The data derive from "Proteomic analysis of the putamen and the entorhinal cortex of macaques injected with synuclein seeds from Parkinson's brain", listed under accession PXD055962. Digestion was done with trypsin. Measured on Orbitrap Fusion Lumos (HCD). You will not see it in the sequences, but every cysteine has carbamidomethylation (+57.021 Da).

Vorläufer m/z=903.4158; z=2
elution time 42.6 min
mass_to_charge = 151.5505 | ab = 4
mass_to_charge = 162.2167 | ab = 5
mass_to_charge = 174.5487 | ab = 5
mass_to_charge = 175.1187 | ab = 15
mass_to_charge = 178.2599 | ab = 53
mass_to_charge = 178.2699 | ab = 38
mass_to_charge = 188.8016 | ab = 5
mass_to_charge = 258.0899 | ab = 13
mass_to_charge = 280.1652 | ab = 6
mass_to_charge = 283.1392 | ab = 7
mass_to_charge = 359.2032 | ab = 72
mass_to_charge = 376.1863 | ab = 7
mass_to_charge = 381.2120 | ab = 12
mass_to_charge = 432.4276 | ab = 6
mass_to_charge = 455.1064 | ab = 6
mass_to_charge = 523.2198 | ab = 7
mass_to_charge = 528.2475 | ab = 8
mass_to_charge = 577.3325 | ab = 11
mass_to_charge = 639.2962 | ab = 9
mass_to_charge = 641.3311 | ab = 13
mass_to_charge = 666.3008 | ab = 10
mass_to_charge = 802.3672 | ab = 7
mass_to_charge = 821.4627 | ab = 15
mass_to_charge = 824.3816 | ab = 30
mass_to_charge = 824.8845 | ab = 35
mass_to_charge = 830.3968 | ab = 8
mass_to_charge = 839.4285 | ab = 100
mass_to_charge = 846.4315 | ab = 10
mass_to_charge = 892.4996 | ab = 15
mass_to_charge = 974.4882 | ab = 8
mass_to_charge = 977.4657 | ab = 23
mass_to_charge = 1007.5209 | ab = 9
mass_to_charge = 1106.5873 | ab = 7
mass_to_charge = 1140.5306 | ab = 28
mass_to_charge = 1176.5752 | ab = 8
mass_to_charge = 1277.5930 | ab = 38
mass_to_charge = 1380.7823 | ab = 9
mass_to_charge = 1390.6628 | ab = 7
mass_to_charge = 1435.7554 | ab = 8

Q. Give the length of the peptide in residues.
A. It contains 16 residues.

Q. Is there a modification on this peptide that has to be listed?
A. Nope.

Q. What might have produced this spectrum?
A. SAPCIHYFTGTPDPSR
Certainty: almost certain

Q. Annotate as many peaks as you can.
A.
175.1187,y1
359.2032,y3
639.2962,y11^2
666.3008,b6
824.3816,y14^2
824.8845,y14^2 13C
830.3968,y8
977.4657,y9
1140.5306,y10
1277.5930,y11
1390.6628,y12

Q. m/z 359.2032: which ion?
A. m/z 359.2032 = y3; the last 3 residues (PSR), charge 1+.

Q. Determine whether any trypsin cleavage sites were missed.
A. Zero missed sites.

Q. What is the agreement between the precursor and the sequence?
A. Referenced to the computed m/z of 903.4174, the error is -1.8 ppm.

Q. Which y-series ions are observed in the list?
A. y1, y3, y8, y9, y10, y11, y12 and y14.